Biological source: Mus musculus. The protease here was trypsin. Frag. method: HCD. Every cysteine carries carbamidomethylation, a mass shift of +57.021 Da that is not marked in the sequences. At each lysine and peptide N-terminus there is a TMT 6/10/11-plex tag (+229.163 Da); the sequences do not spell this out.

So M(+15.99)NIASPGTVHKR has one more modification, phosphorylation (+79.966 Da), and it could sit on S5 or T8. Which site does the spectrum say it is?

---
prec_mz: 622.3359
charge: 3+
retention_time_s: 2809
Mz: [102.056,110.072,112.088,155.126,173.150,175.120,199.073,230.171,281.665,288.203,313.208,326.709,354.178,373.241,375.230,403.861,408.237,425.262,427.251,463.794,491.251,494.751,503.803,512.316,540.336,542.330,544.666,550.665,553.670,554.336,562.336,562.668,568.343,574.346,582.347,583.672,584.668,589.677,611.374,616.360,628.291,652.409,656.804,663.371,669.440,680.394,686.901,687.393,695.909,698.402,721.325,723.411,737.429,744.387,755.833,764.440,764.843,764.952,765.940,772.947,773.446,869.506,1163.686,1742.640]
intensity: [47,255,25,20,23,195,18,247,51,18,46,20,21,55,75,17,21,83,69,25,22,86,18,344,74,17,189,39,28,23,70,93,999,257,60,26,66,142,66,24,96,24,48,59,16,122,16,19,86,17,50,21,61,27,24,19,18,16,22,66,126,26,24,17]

The site is S5, that is, M(+15.99)NIAS(+79.97)PGTVHKR. Judged by y6^2+ at 463.794 and y7^2+ at 512.316, the fit is to S5 and not to T8.

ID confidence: confident, 99%
Assigned peaks:
110.07 → immonium H
112.09 → immonium R-17
175.12 → y1
230.17 → cleaved tag
326.71 → y3-17^2+
427.25 → b2-64
463.79 → y6^2+
491.25 → b2
503.80 → y7-17^2+
512.32 → y7^2+
540.34 → b3-64
582.35 → y9-98^2+
589.68 → precursor-98^3+
611.37 → b4-64
652.41 → y3-17
669.44 → y3
695.91 → y11-98^2+
1163.69 → y9-98